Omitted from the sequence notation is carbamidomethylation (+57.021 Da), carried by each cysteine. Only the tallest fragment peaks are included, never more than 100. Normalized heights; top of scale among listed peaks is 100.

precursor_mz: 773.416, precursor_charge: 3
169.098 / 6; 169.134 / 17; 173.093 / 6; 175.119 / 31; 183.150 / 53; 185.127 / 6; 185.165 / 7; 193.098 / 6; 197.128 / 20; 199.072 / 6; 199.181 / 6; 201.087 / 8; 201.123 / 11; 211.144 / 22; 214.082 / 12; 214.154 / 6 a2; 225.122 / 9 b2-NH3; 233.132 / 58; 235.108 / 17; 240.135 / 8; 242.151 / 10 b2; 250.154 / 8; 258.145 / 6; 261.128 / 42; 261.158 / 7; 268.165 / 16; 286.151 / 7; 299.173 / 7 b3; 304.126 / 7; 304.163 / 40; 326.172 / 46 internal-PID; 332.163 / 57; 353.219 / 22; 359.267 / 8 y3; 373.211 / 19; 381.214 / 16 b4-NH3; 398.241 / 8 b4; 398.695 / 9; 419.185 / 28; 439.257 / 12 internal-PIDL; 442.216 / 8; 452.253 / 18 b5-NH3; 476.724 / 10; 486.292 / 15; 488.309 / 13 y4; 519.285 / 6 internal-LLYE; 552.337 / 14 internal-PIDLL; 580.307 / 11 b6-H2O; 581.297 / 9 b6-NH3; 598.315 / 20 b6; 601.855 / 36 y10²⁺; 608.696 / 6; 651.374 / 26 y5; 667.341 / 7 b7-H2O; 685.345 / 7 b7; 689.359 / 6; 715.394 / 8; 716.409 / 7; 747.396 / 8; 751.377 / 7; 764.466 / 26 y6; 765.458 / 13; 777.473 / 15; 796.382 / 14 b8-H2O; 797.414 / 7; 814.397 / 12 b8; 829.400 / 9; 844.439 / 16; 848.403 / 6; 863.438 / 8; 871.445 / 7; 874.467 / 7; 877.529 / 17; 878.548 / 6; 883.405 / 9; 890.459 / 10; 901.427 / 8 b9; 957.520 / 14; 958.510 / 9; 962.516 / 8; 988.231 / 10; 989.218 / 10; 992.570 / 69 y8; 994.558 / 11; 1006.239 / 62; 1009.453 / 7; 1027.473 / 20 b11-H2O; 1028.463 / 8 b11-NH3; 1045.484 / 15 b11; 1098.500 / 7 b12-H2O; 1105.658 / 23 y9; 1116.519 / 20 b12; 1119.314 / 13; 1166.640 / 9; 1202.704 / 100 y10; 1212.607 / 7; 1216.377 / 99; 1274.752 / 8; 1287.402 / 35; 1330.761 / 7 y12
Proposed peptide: QLGVAESESSGAPIDLLYELVK
How sure: high, 99%
Modifications: none
Elemental formula: C103H168N24O36
Monoisotopic mass: 2317.2053 Da
Intensity explained: 37%
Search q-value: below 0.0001
Protein: Protein Wiz (WIZ, O95785)
Species: Homo sapiens
Neutral mass: 2317.226 Da
Order taken from the database: Q1-L2, A5-E6, D15-L16, L20-K22

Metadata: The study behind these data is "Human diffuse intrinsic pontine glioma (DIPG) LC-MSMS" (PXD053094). The sample was sourced from Homo sapiens. Experimental condition: material: anti-Flag immunoprecipitate from whole-cell lysate; extract: Flag affinity pull-down, SDS-PAGE gel bands. The proteins underwent trypsin digestion. The instrument was Q Exactive HF, and the fragmentation method was HCD.